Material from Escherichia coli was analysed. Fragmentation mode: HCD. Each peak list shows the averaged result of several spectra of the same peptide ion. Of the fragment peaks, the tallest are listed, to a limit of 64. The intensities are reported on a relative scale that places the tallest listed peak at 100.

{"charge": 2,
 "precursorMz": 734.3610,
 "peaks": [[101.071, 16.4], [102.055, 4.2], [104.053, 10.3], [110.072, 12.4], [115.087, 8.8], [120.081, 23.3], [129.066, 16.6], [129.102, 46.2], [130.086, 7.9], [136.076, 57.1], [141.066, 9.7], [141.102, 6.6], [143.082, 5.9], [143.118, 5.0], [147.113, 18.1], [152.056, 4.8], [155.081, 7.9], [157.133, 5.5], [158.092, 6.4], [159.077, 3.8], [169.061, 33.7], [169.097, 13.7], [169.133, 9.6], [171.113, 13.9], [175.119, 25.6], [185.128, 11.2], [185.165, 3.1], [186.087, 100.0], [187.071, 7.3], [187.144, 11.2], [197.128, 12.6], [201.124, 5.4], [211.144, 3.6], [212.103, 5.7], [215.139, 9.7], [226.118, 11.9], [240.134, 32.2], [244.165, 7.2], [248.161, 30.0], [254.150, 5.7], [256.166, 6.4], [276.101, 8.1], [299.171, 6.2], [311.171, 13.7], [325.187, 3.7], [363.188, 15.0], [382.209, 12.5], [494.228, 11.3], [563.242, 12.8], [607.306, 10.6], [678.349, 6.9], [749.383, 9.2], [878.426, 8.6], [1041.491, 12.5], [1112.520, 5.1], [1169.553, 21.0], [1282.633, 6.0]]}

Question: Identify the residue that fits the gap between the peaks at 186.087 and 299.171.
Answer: Observed difference: 113.084. Matching residue: leucine or isoleucine (L/I). Residue mass: 113.084.

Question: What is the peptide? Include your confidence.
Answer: GQIGAYEAALMN[+0.9840]TK
How sure: near certain

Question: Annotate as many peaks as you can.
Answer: 186.087 -> b2 | 136.076 -> imm Y | 129.102 -> y1-18 | 169.061 -> b2-17 | 248.161 -> y2 | 1169.553 -> y11 | 147.113 -> y1 | 129.066 -> internal-GA | 101.071 -> imm Q | 363.188 -> y3 | 171.113 -> internal-IG | 1041.491 -> y9 | 494.228 -> y4 | 185.128 -> internal-AL | 607.306 -> y5 | 104.053 -> imm M | 749.383 -> y7 | 115.087 -> internal-AA-28 | 878.426 -> y8 | 130.086 -> y1-17 | 678.349 -> y6 | 256.166 -> internal-AAL | 158.092 -> a2 | 299.171 -> b3 | 1282.633 -> y12 | 143.082 -> internal-AA | 157.133 -> internal-AL-28 | 1112.520 -> y10 | 143.118 -> internal-IG-28 | 102.055 -> imm E